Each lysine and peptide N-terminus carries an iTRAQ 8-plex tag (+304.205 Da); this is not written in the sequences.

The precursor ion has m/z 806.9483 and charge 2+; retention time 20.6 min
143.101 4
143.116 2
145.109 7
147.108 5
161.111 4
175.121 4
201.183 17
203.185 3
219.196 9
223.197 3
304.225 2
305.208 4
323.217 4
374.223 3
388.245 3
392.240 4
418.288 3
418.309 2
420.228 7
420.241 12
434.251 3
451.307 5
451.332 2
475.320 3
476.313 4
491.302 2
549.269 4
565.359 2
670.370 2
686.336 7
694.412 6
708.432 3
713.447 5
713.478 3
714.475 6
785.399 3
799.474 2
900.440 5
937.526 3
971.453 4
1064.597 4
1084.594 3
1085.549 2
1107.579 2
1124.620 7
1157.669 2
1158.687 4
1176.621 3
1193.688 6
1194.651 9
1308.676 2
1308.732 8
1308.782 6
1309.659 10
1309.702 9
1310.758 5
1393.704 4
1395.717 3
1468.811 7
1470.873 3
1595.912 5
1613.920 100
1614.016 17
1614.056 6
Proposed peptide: DEHVDALVIAAR
Posterior probability: 90%
Formula: C63[13C]7H117N20[15N]O22
Calculated mass: 1611.8887 Da
Precursor mass error: -4.1 ppm
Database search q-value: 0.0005
Organism: Thermococcus eurythermalis
Measured neutral mass: 1611.882 Da
Residues the ladder does not order: V8-A11
Explained peaks:
143.101 4 none
143.116 2 none
145.109 7 none
147.108 5 none
161.111 4 none
175.121 4 y1
201.183 17 none
203.185 3 none
219.196 9 none
223.197 3 none
304.225 2 none
305.208 4 tag ion
323.217 4 none
374.223 3 none
388.245 3 none
392.240 4 a1
418.288 3 none
418.309 2 none
420.228 7 none
420.241 12 b1
434.251 3 none
451.307 5 none
451.332 2 none
475.320 3 none
476.313 4 none
491.302 2 none
549.269 4 b2
565.359 2 none
670.370 2 none
686.336 7 b3
694.412 6 none
708.432 3 none
713.447 5 none
713.478 3 y7
714.475 6 none
785.399 3 b4
799.474 2 none
900.440 5 b5
937.526 3 none
971.453 4 b6
1064.597 4 y10
1084.594 3 b7
1085.549 2 none
1107.579 2 none
1124.620 7 none
1157.669 2 none
1158.687 4 none
1176.621 3 y11-NH3
1193.688 6 y11
1194.651 9 none
1308.676 2 none
1308.732 8 none
1308.782 6 none
1309.659 10 none
1309.702 9 none
1310.758 5 none
1393.704 4 none
1395.717 3 none
1468.811 7 none
1470.873 3 none
1595.912 5 none
1613.920 100 none
1614.016 17 none
1614.056 6 none

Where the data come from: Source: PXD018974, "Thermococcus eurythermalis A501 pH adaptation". The specimen is from Thermococcus eurythermalis. Recorded for this sample: strain: A501; material: cells; medium: Thermococcales rich medium; time: mid-exponential phase; mixed conditions: pH 4, pH 7 (control), pH 9; genome: CP008887-CP008888. Proteins were cut into peptides with trypsin. The peptides were measured on TripleTOF 5600.